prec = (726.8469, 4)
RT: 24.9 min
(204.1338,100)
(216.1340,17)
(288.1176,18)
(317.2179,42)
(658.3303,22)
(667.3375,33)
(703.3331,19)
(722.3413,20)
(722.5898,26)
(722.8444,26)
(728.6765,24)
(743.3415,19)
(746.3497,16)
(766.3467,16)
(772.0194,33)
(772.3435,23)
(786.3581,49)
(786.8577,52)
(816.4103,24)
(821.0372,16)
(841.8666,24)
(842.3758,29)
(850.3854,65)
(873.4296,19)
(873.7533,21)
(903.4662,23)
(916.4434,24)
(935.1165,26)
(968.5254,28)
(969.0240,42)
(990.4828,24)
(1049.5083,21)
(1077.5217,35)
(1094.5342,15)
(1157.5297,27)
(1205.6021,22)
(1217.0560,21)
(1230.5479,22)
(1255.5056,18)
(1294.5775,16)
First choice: TGETSRALSSSKQSSSSRDDNMFQIGK
P(correct): 90%
Modified residues: none
Elemental formula: C116H194N38O47S
Monoisotopic mass: 2903.3679 Da
Error: -3.2 ppm
Bond coverage: 12 of 26
Source protein: Activated RNA polymerase II transcriptional coactivator p15 (SUB1, P53999)
Position in protein: 42-68
Species: Homo sapiens
Neutral mass: 2903.358 Da
Residues whose order the peaks leave open: G2-E3, T4-A7, S14-F23, G26-K27
Interpreted peaks:
y2	204.1338
int SK	216.1340
b3	288.1176
y3	317.2179
b13-H2O^2	658.3303
b13^2	667.3375
b7	703.3331
precursor-H2O^4	722.3413
precursor-NH3^4	722.5898
precursor-NH3^4 M+1	722.8444
y14^2	786.3581
y14^2 M+1	786.8577
b8	816.4103
y15-NH3^2	841.8666
y15-NH3^2 M+1	842.3758
y15^2	850.3854
b9	903.4662
y26^3	935.1165
b10	990.4828
b11	1077.5217
b12	1205.6021
b23^2	1230.5479
b24^2	1294.5775

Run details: The origin of the sample is Homo sapiens. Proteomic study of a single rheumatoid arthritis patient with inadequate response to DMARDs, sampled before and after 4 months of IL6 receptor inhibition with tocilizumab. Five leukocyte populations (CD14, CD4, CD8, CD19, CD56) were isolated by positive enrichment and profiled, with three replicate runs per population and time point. Sample details: clinical group: rheumatoid arthritis; material: CD14+ monocytes; method: LC-MS/MS Q Exactive. Protease used: trypsin. The spectra were recorded with HCD fragmentation.